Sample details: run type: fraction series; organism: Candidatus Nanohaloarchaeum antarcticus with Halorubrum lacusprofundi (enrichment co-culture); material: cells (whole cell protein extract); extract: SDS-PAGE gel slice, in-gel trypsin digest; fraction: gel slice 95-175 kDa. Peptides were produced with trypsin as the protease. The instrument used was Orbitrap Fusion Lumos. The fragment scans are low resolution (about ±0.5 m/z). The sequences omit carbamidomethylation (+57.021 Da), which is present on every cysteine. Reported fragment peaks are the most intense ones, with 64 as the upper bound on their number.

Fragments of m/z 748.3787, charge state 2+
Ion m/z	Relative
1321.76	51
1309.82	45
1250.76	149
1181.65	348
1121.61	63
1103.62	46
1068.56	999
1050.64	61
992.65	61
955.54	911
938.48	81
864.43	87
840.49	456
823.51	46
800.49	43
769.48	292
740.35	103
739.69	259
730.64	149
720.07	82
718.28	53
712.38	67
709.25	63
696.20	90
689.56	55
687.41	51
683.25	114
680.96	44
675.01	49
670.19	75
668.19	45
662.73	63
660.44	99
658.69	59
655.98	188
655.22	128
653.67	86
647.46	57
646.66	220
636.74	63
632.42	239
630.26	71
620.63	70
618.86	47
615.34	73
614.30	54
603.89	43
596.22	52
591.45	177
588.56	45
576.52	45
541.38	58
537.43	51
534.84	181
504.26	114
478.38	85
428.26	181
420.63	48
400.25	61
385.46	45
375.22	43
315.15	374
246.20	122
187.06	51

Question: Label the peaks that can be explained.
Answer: 1068.56 y9, 955.54 y8, 840.49 y7, 315.15 b3, 1181.65 y10, 769.48 y6, 739.69 p-H2O 2+, 632.42 y5, 534.84 y9 2+, 428.26 b4, 591.45 y10 2+, 1250.76 b11, 246.20 y2, 504.26 y4, 864.43 b8, 478.38 y8 2+, 720.07 y12 2+, 938.48 y8-NH3, 615.34 y5-NH3, 1121.61 b10, 1050.64 y9-H2O, 992.65 b9, 400.25 a4, 541.38 b5, 614.30 y5-H2O, 1321.76 b12, 187.06 b2, 1103.62 b10-H2O, 823.51 y7-NH3, 385.46 y6 2+, 1309.82 y11, 375.22 y3

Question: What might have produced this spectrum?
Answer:
1) GEQIIDAHKEEAR - 99%

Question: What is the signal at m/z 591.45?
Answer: The annotation at m/z 591.45 is y10 2+, which stands for the last 10 residues (IIDAHKEEAR), charge 2+.

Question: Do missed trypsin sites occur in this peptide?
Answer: The missed-cleavage count is 1, with no cut after K9.